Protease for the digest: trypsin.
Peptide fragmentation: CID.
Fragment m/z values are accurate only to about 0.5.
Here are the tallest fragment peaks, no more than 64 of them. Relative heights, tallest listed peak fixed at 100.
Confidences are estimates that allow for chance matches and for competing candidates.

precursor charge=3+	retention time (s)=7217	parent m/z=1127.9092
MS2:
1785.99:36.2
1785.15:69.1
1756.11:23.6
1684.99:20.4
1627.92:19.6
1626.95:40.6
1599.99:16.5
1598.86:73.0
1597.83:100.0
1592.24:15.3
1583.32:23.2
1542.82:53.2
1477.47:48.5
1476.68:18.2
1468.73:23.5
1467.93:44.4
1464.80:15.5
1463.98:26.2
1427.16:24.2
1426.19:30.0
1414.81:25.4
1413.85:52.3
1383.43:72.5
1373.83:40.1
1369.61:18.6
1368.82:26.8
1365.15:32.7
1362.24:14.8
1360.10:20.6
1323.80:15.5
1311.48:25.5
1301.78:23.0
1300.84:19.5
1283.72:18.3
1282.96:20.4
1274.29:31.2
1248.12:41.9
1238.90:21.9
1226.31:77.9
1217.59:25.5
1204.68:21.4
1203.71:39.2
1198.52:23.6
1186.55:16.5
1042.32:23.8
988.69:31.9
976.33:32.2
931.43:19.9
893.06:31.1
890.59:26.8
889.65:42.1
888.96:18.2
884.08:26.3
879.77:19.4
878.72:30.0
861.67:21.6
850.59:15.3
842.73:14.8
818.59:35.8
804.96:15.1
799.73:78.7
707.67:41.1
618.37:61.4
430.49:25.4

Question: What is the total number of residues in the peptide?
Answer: Residue count: 32.

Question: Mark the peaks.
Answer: y4 = 430.49 | y6 = 618.37 | y14^2 = 707.67 | y16^2 = 799.73 | y8 or b8 = 818.59 | b15^2 = 842.73 | y18^2 = 878.72 | b16-H2O^2 = 884.08 | y9 = 889.65 | y9+i = 890.59 | b16^2 = 893.06 | b9 = 931.43 | b18-H2O^2 = 976.33 | y10 = 988.69 | b11 or y12-NH3 = 1186.55 | y12 = 1203.71 | y12+i = 1204.68 | y23^2 = 1226.31 | b24^2 or y24^2 = 1282.96 | b12 = 1300.84 | y25^2 = 1311.48 | y26^2 = 1368.82 | b26-H2O^2 = 1373.83 | y14 = 1413.85 | y14+i = 1414.81 | b27^2 = 1426.19 | b13 = 1463.98 | b13+i = 1464.80 | b28-H2O^2 = 1467.93 | y30^2 = 1592.24 | y16 = 1597.83 | y16+i = 1598.86 | b14 = 1626.95 | b14+i = 1627.92 | y18 = 1756.11 | b16 = 1785.15 | b16+i = 1785.99

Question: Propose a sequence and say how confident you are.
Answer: AQVSM(ox)LDGIRVNYYGTPSPLSQVASISTPDAK (confidence 0.99)

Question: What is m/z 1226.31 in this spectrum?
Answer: Ion: y23^2. m/z: 1226.31. Corresponds to the last 23 residues (RVNYYGTPSPLSQVASISTPDAK), charge 2+.

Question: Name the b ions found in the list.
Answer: b9, b12, b13, b14, b15, b16 and b27.